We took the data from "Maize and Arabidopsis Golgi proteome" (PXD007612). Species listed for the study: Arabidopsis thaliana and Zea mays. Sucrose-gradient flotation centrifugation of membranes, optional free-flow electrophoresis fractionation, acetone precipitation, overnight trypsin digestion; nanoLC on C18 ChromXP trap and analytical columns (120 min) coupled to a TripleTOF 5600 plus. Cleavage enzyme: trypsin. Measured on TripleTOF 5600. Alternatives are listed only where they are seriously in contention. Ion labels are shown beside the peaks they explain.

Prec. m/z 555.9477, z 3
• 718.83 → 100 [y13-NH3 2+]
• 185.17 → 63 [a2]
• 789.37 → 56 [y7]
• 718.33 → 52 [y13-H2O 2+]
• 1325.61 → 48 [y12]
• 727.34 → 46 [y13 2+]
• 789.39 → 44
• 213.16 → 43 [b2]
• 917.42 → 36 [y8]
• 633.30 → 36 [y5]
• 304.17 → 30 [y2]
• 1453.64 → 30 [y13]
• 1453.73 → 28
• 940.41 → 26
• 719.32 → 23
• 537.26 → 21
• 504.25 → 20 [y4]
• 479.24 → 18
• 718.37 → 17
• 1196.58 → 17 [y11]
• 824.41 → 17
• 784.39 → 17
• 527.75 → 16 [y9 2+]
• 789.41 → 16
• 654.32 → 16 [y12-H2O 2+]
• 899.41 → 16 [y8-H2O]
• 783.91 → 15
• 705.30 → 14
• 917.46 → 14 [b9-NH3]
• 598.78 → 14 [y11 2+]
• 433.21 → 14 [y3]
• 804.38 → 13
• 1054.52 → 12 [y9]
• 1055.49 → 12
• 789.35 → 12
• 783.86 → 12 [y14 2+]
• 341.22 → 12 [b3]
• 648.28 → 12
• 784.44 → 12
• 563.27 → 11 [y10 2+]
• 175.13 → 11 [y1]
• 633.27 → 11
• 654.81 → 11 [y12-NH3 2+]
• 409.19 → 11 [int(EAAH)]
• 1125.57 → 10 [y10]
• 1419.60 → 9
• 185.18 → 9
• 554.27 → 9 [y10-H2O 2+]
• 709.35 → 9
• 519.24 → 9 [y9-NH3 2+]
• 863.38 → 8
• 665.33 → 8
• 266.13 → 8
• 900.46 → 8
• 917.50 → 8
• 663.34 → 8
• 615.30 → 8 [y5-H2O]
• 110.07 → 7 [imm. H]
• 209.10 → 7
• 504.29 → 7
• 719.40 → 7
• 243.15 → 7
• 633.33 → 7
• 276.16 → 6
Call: VLQEAAHQGVEAEER (99%)
Modified residues: none; Calculated mass: 1664.8118 Da; Precursor error: +5.7 ppm; Bonds covered: 13 of 14; Neutral mass: 1664.821 Da; Residues the ladder does not order: G9-V10